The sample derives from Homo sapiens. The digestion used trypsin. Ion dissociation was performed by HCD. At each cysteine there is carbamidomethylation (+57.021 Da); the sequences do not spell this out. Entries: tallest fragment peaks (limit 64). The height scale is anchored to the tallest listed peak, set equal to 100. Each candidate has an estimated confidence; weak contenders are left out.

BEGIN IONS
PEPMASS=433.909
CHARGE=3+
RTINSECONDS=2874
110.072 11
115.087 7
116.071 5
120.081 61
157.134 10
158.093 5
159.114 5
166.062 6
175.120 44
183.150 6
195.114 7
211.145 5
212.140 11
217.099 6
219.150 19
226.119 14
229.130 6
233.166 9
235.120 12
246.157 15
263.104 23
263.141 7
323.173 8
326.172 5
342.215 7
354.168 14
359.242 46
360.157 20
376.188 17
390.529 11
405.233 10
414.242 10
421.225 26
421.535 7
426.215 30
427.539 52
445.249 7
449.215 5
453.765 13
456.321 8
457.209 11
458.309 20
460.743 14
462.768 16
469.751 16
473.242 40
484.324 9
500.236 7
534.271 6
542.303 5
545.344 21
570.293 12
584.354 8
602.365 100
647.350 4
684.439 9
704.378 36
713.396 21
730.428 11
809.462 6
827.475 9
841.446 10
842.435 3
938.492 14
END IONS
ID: FDLPPQGSVLAR (very strong)
Modifications: none
Theoretical neutral mass: 1298.6983 Da
Bonds covered: 10 of 11
Organism: Homo sapiens
Peaks accounted for: 175.120 y1 | 246.157 y2 | 359.242 y3 | 458.309 y4 | 545.344 y5 | 602.365 y6 | 730.428 y7 | 827.475 y8 | 414.242 y8 2+ | 462.768 y9 2+ | 263.104 b2 | 376.188 b3 | 473.242 b4 | 570.293 b5 | 158.093 y1-NH3 | 229.130 y2-NH3 | 342.215 y3-NH3 | 584.354 y6-H2O | 713.396 y7-NH3 | 809.462 y8-H2O | 405.233 y8-H2O 2+ | 453.765 y9-H2O 2+ | 445.249 a4 | 542.303 a5 | 183.150 internal LP-CO | 195.114 internal PP | 211.145 internal LP | 226.119 internal PQ | 323.173 internal PPQ | 326.172 internal DLP | 120.081 immonium F